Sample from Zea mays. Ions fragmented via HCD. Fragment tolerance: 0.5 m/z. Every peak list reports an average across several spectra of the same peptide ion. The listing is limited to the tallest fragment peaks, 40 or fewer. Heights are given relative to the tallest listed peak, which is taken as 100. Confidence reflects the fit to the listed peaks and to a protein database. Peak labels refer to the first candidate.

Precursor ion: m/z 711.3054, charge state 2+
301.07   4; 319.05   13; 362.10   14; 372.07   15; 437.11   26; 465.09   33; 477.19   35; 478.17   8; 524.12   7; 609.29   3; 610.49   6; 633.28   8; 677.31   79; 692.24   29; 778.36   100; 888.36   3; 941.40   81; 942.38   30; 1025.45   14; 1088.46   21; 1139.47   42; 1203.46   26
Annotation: y4+ 477.19; y6+ 677.31; y7+ 778.36; y8+ 941.40; y9+ 1088.46; y10+ 1203.46; y4+ isotope 478.17; y8+ isotope 942.38
Best match: M[Oxidation]ADM[Oxidation]YTSLQSSR (0.99)
Theoretical neutral mass: 1420.5963 Da
Intensity explained: 64%
Stretches of unproven order: M1-A2, S7-L8, Q9-R12